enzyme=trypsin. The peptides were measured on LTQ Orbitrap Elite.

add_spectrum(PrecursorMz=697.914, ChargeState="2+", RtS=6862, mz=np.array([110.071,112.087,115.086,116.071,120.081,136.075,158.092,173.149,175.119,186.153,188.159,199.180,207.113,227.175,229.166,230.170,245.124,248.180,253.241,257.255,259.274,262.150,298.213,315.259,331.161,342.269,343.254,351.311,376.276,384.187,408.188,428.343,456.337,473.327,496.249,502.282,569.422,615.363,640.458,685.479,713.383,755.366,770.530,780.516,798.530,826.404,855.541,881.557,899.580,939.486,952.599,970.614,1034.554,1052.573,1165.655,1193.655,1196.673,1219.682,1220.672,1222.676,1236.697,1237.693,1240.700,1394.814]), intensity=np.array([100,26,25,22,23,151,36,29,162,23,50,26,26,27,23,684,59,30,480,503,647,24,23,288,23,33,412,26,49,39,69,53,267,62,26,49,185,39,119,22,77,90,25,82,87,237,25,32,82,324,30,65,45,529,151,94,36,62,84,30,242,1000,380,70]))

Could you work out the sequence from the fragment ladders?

The precursor, m/z 697.914 with charge state 2+, has neutral mass 1393.813 Da.

The y ions, taken from the C-terminus, build up from water plus a proton (19.018):
y1 175.119: +156.101 = R
y2 262.150: +87.031 = S
y4 496.249: +234.099 = possibly A + Y, or F + S, or H + P
y ion 755.366: +259.117 = possibly C(+57.02) + V, or M + Q
y ion 826.404: +71.038 = A
y ion 939.486: +113.082 = L/I
y ion 1052.573: +113.087 = L/I
MH+ - last y ion: 342.25 = L/I with the terminal +229.16

b ladder (N-terminus first), start = proton (1.007):
b1 343.254: +342.247 = L/I with the terminal +229.16
b2 456.337: +113.083 = L/I
b3 569.422: +113.085 = L/I
b4 640.458: +71.036 = A
b6 798.530: +158.072 = possibly A + S, or G + T
b7 899.580: +101.050 = T
b8 970.614: +71.034 = A
Remaining mass between the last b ion and MH+ - H2O: 406.20 = an open gap

Given the precursor mass, the b ion at 970.614 and the y ion at 262.150 break bonds that are 163.06 apart: Y

These singly charged ions give only part of the sequence: [+229.1629]-LLLA{158.072}TAYSR. Read L as L or I.

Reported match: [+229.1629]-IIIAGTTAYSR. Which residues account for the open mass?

158.072 = GT (calculated 158.069)
The whole peptide comes to 1393.813 Da, against 1393.813 measured.

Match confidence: 99%
Explained peaks: 112.087 immonium R-NH3 | 136.075 immonium Y | 158.092 y1-NH3 | 175.119 y1 | 230.170 tag ion | 245.124 y2-NH3 | 262.150 y2 | 298.213 IIA internal | 315.259 a1 | 331.161 AGTT internal | 343.254 b1 | 408.188 y3-NH3 | 428.343 a2 | 456.337 b2 | 496.249 y4 | 569.422 b3 | 640.458 b4 | 755.366 y7 | 770.530 a6 | 780.516 b6-H2O | 798.530 b6 | 826.404 y8 | 881.557 b7-H2O | 899.580 b7 | 939.486 y9 | 952.599 b8-H2O | 970.614 b8 | 1034.554 y10-H2O | 1052.573 y10 | 1394.814 prec